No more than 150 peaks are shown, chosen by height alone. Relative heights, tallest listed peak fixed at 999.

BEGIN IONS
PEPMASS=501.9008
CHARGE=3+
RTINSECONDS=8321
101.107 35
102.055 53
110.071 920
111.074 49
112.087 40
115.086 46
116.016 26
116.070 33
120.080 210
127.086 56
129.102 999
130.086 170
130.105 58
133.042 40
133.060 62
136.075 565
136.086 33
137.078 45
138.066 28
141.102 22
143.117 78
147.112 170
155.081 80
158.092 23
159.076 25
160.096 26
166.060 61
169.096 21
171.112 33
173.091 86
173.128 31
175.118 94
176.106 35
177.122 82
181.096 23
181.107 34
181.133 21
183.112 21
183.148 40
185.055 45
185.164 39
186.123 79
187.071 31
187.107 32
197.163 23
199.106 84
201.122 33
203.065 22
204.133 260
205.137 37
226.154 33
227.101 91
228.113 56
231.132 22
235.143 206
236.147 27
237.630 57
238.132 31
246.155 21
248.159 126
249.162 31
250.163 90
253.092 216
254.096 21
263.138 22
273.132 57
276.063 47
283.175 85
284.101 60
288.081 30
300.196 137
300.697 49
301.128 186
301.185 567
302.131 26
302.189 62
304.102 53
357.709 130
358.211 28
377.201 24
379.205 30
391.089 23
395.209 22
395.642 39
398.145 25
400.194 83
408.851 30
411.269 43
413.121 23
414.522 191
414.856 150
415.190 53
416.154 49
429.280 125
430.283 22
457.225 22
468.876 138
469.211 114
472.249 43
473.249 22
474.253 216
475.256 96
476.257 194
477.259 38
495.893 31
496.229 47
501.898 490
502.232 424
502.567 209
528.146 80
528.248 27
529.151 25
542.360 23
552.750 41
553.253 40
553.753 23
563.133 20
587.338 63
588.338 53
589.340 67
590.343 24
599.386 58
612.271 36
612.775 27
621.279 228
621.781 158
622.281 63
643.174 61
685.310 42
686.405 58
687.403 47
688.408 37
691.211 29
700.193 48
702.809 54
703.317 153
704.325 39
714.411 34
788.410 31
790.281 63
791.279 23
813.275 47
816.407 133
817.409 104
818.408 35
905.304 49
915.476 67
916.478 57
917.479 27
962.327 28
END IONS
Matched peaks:
147.112 y1 +K
204.133 y2 +G
301.185 y3 +P
429.280 y4 +K
542.360 y5 +L
599.386 y6 +G
300.196 y6++
714.411 y7 +D
357.709 y7++
552.750 y10++ +DC(+57.02)D
621.279 y11++ +H
414.522 y11+++
702.809 y12++ +Y
468.876 y12+++
263.138 b2 +VY
400.194 b3 +H
790.281 b6 +DC(+57.02)D
395.642 b6++
905.304 b7 +D
962.327 b8 +G
129.102 y1-H2O
130.086 y1-NH3
186.123 y2-H2O
187.107 y2-NH3
283.175 y3-H2O
411.269 y4-H2O
612.271 y11-H2O++
235.143 a2
495.893 p-H2O+++
501.898 p+++
127.086 int. PG-CO
143.117 int. GL-CO
155.081 int. PG
171.112 int. GL
226.154 int. KP
253.092 int. HD
273.132 int. YH-CO
276.063 int. DC(+57.02)
288.081 int. DDG
301.128 int. YH
391.089 int. DC(+57.02)D
413.121 int. HDC(+57.02)
416.154 int. YHD
528.146 int. HDC(+57.02)D
101.107 imm. K
110.071 imm. H
133.042 imm. C(cam)
136.075 imm. Y
111.074 imm. H 13C
130.105 y1-H2O 13C
137.078 imm. Y 13C
205.137 y2 13C
236.147 a2 13C
254.096 int. HD 13C
300.697 y6++ 13C
302.131 int. YH 13C
302.189 y3 13C
358.211 y7++ 13C
414.856 y11+++ 13C
415.190 y11+++ 13C2
430.283 y4 13C
469.211 y12+++ 13C
496.229 p-H2O+++ 13C
502.232 p+++ 13C
502.567 p+++ 13C2
529.151 int. HDC(+57.02)D 13C
553.253 y10++ 13C
553.753 y10++ 13C2
612.775 y11-H2O++ 13C
621.781 y11++ 13C
622.281 y11++ 13C2
791.279 b6 13C
Leading candidate: VYHDC(+57.02)DDGLKPGK
ID confidence: almost certain
Competing matches: n/a
PTMs: carbamidomethylation on C5
Formula: C64H98N18O22S
Error: -1.2 ppm
Matched intensity: 68%
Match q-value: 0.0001
Source protein: Bm2964 (Bm2964, A0A0I9N5M5)
Location: 84-96
Residues the ladder does not order: D4-D6
Likely interfering peptide: KVGESDSIVLPEAR/3 at m/z 500.61, with y1 175.118, y2 246.155, y4 472.249, b7 703.317, b8 816.407, b9 915.476

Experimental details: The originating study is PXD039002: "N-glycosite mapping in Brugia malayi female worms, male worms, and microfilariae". The biological source of the sample is Brugia malayi. The sample: material: whole worms; time: adult male; treatment: PNGase F deglycosylation in 18O water; extract: total tryptic peptides (no enrichment). The proteins underwent trypsin digestion. MS used: Q Exactive.